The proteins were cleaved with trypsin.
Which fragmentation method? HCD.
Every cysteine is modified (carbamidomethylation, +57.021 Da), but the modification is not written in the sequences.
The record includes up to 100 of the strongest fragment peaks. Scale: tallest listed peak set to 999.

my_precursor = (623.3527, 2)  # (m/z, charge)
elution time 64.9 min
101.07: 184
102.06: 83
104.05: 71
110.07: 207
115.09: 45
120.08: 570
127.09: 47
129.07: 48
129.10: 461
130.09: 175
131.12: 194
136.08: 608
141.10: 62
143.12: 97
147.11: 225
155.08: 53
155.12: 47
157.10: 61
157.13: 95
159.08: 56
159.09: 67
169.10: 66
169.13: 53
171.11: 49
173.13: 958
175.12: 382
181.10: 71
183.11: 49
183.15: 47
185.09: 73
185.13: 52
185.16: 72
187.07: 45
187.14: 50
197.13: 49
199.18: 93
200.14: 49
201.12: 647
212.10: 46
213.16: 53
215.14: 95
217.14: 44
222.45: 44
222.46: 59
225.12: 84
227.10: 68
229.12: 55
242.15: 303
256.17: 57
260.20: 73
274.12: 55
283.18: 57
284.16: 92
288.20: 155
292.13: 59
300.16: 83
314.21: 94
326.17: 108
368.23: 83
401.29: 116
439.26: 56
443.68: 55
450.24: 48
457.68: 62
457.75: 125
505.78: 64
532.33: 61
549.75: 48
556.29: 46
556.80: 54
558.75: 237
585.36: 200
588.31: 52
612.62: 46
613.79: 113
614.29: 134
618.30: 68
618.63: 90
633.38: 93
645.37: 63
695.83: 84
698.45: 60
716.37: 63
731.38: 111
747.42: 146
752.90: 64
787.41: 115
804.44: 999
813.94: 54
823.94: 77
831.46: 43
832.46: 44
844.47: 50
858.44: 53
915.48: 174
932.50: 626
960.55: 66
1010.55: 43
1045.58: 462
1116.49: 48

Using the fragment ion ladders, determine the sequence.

Precursor record: m/z 623.3527 | charge 2+ | neutral mass 1244.691 Da.

y series (read from the C-terminus; start 19.018, water plus a proton):
y1 175.12: +156.10 = R
y2 288.20: +113.08 = L/I
y3 401.29: +113.09 = L/I
y4 532.33: +131.04 = M
y5 633.38: +101.05 = T
y6 747.42: +114.04 = N
y7 804.44: +57.02 = G
y8 932.50: +128.06 = Q
y9 1045.58: +113.08 = L/I
From: last y ion; to: whole peptide (MH+); difference: 200.12 = a gap that could be L/I + S, or T + V

Take a proton (1.007) as the start and read the b series from the N-terminus:
b2 201.12: +200.11 = a gap that could be L/I + S, or T + V
b3 314.21: +113.09 = L/I

Putting the steps together: [gap 200.11]LQGNTMLLR. This is not a full sequence. Each L may be isoleucine.

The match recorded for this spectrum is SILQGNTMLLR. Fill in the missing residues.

SI weighs 200.116, for the gap of 200.11.
Total: 1244.691 Da calculated, 1244.691 Da from the precursor.

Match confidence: 99%
Interpreted peaks: 101.07 (imm. Q), 104.05 (imm. M), 173.13 (a2), 175.12 (y1), 183.11 (b2-H2O), 201.12 (b2), 288.20 (y2), 314.21 (b3), 401.29 (y3), 457.75 (y8-H2O^2+), 532.33 (y4), 633.38 (y5), 747.42 (y6), 787.41 (y7-NH3), 804.44 (y7), 915.48 (y8-NH3), 932.50 (y8), 1045.58 (y9)